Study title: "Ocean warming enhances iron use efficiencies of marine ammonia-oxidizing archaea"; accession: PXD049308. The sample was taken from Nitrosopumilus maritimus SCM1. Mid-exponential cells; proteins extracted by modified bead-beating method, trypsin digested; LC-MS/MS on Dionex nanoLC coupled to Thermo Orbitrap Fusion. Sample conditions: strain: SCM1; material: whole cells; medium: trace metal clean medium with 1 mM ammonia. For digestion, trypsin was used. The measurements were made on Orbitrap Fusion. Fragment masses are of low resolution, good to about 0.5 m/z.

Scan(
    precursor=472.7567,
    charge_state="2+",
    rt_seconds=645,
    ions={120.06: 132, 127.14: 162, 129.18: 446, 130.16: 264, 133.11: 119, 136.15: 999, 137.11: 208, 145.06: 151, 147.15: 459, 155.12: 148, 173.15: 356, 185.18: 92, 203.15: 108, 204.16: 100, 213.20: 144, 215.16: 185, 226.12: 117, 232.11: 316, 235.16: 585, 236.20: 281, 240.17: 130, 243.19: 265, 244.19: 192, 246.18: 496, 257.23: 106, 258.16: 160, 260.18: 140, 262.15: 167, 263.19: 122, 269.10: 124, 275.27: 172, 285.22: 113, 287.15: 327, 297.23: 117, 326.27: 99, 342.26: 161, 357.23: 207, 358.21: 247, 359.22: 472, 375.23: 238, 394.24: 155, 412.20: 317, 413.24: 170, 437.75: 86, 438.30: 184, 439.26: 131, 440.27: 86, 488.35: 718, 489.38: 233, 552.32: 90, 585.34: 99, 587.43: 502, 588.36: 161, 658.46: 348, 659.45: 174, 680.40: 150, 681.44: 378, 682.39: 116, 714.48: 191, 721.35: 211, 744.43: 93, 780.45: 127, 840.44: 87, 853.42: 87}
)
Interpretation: DGNAVIEVK (99%)
Molecular formula: C40H69N11O15; Calculated monoisotopic mass: 943.4975 Da; Precursor mass error: +1.5 ppm; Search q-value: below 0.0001; Protein: Glutamyl-tRNA(Gln) amidotransferase subunit E (gatE, A9A138); Location: 233-241; Stretches of unproven order: D1-G2
Marked peaks: {"y1-H2O": 129.18, "a2": 145.06, "y1": 147.15, "b2-H2O": 155.12, "b2": 173.15, "y2": 246.18, "b3-H2O": 269.10, "b3": 287.15, "y3-H2O": 357.23, "b4": 358.21, "y3": 375.23, "y4": 488.35, "y4 iso1": 489.38, "b6-H2O": 552.32, "y5": 587.43, "y5 iso1": 588.36, "y6": 658.46, "y6 iso1": 659.45, "b8-H2O": 780.45}